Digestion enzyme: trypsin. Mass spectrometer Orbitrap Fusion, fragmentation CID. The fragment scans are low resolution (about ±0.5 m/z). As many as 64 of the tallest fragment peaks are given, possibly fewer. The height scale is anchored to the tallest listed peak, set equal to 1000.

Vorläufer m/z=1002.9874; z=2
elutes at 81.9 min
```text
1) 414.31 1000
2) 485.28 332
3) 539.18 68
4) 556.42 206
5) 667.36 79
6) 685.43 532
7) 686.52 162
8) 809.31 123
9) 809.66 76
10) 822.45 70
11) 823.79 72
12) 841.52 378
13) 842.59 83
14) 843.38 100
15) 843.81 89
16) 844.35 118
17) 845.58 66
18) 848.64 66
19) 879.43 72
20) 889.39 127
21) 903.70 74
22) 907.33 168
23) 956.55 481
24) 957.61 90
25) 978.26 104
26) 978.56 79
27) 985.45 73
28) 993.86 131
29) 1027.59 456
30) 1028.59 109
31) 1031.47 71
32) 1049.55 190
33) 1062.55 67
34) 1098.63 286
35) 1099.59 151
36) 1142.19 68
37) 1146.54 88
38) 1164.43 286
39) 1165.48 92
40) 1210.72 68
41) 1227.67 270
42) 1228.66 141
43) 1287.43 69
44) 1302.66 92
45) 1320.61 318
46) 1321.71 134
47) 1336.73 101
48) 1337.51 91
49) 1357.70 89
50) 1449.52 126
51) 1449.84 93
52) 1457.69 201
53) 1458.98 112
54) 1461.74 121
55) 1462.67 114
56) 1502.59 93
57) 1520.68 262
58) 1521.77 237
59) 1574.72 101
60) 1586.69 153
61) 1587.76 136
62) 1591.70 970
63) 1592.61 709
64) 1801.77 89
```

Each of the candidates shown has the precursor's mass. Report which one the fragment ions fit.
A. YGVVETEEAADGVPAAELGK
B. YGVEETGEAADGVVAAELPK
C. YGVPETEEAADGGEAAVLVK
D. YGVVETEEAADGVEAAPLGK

D fits best. Matched b and y ions: 15 for A, 1 for B, 1 for C and 21 for D.

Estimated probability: 0.99
Assignments:
414.31: y4
485.28: y5
556.42: y6
667.36: y7-18
685.43: y7
686.52: y7 iso1
841.52: y9
842.59: y9 iso1
843.38: y17(2+)
879.43: a8
889.39: b8-18
907.33: b8
956.55: y10
957.61: y10 iso1
978.56: b9
993.86: precursor-18(2+)
1027.59: y11
1028.59: y11 iso1
1031.47: b10-18
1049.55: b10
1098.63: y12
1099.59: y12 iso1
1146.54: b11-18
1164.43: b11
1165.48: b11 iso1
1210.72: y13-17
1227.67: y13
1228.66: y13 iso1
1302.66: b13-18
1320.61: b13
1321.71: b13 iso1
1457.69: y15
1520.68: b15
1521.77: b15 iso1
1586.69: y16
1587.76: y16 iso1
1591.70: b16
1592.61: b16 iso1
1801.77: b18